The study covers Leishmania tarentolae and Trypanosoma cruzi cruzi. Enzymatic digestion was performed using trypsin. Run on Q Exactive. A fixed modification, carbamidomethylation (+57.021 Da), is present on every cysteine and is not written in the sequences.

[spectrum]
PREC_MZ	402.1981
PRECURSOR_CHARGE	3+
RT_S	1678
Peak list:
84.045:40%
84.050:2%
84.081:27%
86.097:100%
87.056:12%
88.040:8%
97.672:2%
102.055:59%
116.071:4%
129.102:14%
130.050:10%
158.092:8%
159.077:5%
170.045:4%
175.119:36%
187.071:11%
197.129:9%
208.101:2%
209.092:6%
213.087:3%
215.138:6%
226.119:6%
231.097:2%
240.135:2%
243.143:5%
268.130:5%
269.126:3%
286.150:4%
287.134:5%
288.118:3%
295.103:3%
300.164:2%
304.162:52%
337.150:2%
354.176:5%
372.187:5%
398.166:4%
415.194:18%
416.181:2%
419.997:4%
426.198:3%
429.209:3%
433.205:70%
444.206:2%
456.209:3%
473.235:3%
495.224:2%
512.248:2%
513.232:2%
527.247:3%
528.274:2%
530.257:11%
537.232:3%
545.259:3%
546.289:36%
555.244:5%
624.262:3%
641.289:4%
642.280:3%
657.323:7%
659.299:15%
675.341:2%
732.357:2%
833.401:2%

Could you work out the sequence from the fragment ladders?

Precursor m/z = 402.1981, charge = 3+, neutral mass = 1203.572 Da.

y ions, from the C-terminus, starting at water plus a proton (19.018):
y1 175.119: +156.101 = R
y2 304.162: +129.043 = E
y3 433.205: +129.043 = E
y4 546.289: +113.084 = L/I
y(n) 732.357: +186.068 = perhaps W, or A + D, or E + G (order unknown)
y(n) 833.401: +101.044 = T
From the end of the y ladder to the whole peptide (MH+): 371.18 = a stretch of undetermined residues

We read the b series from the N-terminus, starting from a proton (1.007):
b2 243.143: +242.136 = perhaps E + L/I, or K + N (order unknown)
b3 372.187: +129.044 = E
b4 473.235: +101.048 = T
b5 530.257: +57.022 = G
b6 659.299: +129.042 = E

That gives [gap 242.136]ETGELEER; these steps do not settle the rest. L is written for L/I.

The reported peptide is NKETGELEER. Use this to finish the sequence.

NK weighs 242.138, for the gap of 242.136.
Calculated mass 1203.573 Da; observed 1203.572 Da.

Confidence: 0.98
Peak identities:
175.12 y1
304.16 y2
433.21 y3
546.29 y4
732.36 y6
833.40 y7
243.14 b2
372.19 b3
473.24 b4
530.26 b5
659.30 b6
158.09 y1-17
286.15 y2-18
287.13 y2-17
415.19 y3-18
416.18 y3-17
208.10 y3-18(2+)
528.27 y4-18
657.32 y5-18
226.12 b2-17
354.18 b3-18
456.21 b4-17
512.25 b5-18
513.23 b5-17
641.29 b6-18
642.28 b6-17
87.06 a1
159.08 internal-TG
187.07 internal-GE
213.09 internal-ET-18
231.10 internal-ET
288.12 internal-ETG
84.05 E-18 immonium
84.08 K-17 immonium
86.10 L/I immonium
102.06 E immonium